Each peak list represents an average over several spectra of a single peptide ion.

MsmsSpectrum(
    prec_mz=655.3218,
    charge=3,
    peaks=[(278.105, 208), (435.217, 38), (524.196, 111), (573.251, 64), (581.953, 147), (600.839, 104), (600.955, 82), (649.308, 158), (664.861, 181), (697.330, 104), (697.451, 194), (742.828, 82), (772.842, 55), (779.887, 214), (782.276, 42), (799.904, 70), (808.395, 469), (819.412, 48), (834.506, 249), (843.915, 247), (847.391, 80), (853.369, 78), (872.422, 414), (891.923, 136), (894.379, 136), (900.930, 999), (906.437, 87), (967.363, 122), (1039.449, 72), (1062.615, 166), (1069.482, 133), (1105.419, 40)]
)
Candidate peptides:
* YGGAGDDEHLDHPLVAGLK, 0.99
Modified residues: none; Elemental formula: C86H130N24O29; Monoisotopic mass: 1962.9436 Da; Backbone bonds with an ion: 9 of 18; Order taken from the database: E8-H9, L10-D11, P13-K19
Ions assigned:
900.930 → y18(2+)
808.395 → y15(2+)
872.422 → y17(2+)
834.506 → y8
843.915 → y16(2+)
779.887 → y14(2+)
278.105 → b3
697.451 → y7
664.861 → y12(2+)
1062.615 → y10
649.308 → p-18(3+)
581.953 → y17(3+)
891.923 → y18-18(2+)
600.955 → y18(3+)

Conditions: The sample analysed here came from Zea mays. The spectra were recorded with CID fragmentation.